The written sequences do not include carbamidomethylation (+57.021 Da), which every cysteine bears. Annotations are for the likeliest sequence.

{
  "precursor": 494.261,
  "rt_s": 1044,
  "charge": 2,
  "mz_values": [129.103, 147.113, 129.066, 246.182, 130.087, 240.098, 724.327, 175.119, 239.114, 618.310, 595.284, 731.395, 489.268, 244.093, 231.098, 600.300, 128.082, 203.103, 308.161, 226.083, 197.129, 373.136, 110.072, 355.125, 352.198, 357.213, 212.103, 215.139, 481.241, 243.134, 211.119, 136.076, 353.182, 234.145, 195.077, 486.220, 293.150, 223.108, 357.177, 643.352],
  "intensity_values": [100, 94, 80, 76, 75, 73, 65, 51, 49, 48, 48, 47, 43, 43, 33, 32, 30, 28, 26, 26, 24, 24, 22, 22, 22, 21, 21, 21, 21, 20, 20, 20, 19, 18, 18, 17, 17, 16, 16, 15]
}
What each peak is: 147.113 -> y1, 246.182 -> y2, 489.268 -> y4, 618.310 -> y5, 731.395 -> y6, 129.103 -> y1-H2O, 130.087 -> y1-NH3, 357.213 -> y3-H2O, 600.300 -> y5-H2O, 239.114 -> b2-H2O, 240.098 -> b2-NH3, 352.198 -> b3-H2O, 353.182 -> b3-NH3, 481.241 -> b4-H2O, 595.284 -> b5-H2O, 724.327 -> b6-H2O, 215.139 -> internal LE-CO, 226.083 -> internal EN-H2O, 243.134 -> internal LE, 244.093 -> internal EN, 355.125 -> internal ENE-H2O, 357.177 -> internal LEN, 373.136 -> internal ENE, 486.220 -> internal LENE
ID: QQLENEVK - almost certain, 99%
Modified residues: none
Chemical formula: C41H70N12O16
Theoretical neutral mass: 986.5033 Da
Share of listed intensity explained: 70%
Cleavages seen: 5 of 7
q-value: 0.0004
Source protein: Periplakin (Ppl, Q9R269)
Taxon: Mus musculus

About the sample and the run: Sample from Mus musculus. Conditions of this sample: strain: C57BL/6J; material: isolated lung alveolar type 2 cells; genotype: wild type (WT/CreERT). Proteolysis was carried out with trypsin. MS/MS on Q Exactive HF, fragmentation by HCD.